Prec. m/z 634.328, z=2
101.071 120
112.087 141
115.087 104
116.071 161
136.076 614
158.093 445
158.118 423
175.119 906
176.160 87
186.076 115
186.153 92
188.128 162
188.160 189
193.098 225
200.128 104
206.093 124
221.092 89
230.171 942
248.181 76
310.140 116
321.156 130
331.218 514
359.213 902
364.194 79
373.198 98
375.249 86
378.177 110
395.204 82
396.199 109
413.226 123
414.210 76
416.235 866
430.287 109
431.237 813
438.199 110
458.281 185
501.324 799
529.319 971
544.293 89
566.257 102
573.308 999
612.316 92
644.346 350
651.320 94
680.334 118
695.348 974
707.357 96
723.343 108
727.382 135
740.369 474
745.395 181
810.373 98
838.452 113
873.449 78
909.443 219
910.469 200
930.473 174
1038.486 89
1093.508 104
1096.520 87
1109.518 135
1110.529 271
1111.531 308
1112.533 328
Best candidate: [+229.1629]-EVDATQGYR [99%]
PTMs: a TMT 6/10/11-plex tag on the N-terminus
Molecular formula: C51[13C]4H87N14[15N]O19
Intensity explained: 50%
Cleavages seen: 8 of 8
From protein: Glycogen [starch] synthase, muscle (Gys1, Q9Z1E4)
Protein positions: 627-635
Organism: Mus musculus
Observed mass: 1266.641 Da
Specificity: one end was not made by the enzyme
Order not shown by the fragments: none
Labelled peaks: 101.071 -> Imm-Q | 112.087 -> Imm-R-NH3 | 136.076 -> Imm-Y | 158.093 -> y1-NH3 | 175.119 -> y1 | 193.098 -> int. GY-CO | 221.092 -> int. GY | 230.171 -> tag ion | 321.156 -> y2-NH3 | 331.218 -> a1 | 359.213 -> b1 | 378.177 -> y3-NH3 | 395.204 -> y3 | 430.287 -> a2 | 458.281 -> b2 | 573.308 -> b3 | 644.346 -> b4 | 695.348 -> y6 | 727.382 -> b5-H2O | 745.395 -> b5 | 810.373 -> y7 | 873.449 -> b6 | 909.443 -> y8 | 930.473 -> b7

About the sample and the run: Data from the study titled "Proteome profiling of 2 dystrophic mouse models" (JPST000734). Biological source: Mus musculus. Sample conditions: strain: C57BL/6 background; material: tibialis anterior muscle; health: mixed: healthy and Duchenne muscular dystrophy models; time: 80 weeks of age; multiplexed genotypes: wild type, mdx, mdx52 (3 mice each); fraction: IEF fraction 30. Digestion enzyme: trypsin. The instrument was Q Exactive, and the fragmentation method was HCD.